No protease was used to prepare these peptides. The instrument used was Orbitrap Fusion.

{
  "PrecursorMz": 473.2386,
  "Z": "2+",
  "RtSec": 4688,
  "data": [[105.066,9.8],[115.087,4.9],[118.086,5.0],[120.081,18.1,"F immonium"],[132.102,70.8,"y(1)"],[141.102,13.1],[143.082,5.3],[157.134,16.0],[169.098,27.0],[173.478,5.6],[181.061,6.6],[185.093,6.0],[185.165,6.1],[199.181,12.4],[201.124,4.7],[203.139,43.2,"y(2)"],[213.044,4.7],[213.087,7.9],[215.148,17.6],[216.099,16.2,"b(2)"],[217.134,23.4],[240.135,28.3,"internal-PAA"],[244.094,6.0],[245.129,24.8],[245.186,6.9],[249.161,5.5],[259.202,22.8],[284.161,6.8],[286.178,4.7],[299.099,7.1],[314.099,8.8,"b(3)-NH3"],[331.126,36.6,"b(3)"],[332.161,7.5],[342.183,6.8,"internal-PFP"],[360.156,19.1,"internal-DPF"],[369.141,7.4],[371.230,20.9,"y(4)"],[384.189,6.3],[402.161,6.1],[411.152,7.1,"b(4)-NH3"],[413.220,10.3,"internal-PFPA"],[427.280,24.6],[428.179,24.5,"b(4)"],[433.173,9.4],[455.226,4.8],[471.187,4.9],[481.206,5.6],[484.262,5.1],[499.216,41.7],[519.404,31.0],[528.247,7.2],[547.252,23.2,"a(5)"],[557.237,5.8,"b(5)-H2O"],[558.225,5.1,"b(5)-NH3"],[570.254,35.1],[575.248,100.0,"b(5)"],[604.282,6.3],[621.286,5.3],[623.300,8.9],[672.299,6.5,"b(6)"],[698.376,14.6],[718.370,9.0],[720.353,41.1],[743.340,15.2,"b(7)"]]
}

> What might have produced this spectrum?
SQDPFPAAI
Certainty: 0.99

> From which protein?
Lymphokine-activated killer T-cell-originated protein kinase (PBK, Q96KB5), residues 134 to 142.

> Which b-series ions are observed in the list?
b2, b3, b4, b5, b6 and b7.